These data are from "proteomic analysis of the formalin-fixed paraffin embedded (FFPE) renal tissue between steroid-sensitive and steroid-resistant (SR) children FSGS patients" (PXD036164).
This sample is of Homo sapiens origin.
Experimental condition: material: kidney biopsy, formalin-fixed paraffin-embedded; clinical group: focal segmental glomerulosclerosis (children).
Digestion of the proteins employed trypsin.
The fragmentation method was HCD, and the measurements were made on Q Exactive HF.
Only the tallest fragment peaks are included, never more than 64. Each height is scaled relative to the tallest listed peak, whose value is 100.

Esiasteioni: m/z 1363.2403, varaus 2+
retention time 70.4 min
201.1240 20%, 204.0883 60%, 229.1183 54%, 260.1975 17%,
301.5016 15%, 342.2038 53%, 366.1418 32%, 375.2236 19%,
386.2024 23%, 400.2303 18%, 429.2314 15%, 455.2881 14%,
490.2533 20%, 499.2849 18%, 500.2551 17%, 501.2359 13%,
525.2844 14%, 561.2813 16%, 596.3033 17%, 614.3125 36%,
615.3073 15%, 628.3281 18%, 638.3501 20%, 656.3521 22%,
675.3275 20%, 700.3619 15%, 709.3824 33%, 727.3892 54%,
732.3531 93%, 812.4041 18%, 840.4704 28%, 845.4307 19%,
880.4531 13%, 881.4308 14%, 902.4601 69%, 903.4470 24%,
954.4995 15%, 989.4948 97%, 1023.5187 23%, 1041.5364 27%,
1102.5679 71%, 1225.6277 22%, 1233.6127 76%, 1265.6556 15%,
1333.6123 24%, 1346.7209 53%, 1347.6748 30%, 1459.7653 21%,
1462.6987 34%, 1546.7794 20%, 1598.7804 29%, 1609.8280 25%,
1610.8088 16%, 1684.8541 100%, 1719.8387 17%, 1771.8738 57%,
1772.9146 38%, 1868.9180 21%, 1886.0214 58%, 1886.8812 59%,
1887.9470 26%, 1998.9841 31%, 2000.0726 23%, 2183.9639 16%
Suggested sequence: EVILSGGAINSPQLLMLSGIGNADDLK
Chance of being right: 99%
Theoretical neutral mass: 2724.4368 Da | Mass error: +10.7 ppm | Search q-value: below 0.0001 | Order not fixed by the main ion series: E1-V2, S5-G7, N10-Q13, L26-K27
Explained peaks:
a2	201.1240
b2	229.1183
y2	260.1975
b3	342.2038
y3	375.2236
internal AINS	386.2024
b4	455.2881
y4	490.2533
y5	561.2813
b7-H2O	638.3501
b7	656.3521
y6	675.3275
b8-H2O	709.3824
b8	727.3892
y7	732.3531
b9	840.4704
y8	845.4307
y9	902.4601
y10	989.4948
y11	1102.5679
y12	1233.6127
y13	1346.7209
y14	1459.7653
y18-NH3	1868.9180